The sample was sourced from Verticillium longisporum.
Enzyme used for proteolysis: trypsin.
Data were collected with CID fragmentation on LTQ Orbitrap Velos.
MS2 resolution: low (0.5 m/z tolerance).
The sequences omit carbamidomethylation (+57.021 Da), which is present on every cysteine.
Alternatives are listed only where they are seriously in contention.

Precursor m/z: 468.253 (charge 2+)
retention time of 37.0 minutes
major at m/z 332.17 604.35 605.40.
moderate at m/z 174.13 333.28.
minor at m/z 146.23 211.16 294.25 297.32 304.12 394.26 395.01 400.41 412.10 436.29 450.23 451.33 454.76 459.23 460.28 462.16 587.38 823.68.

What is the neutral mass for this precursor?
The m/z less the proton mass (1.00728), all multiplied by 2, is 934.491 Da.

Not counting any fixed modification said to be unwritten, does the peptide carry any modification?
Yes (dioxidation on W2).

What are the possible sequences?
LW[Dioxidation]PNVFK [0.90]

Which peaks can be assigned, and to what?
294.25 y2 | 604.35 y5 | 332.17 b2 | 304.12 a2 | 459.23 precursor-H2O++ | 605.40 y5 iso1

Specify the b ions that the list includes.
b2.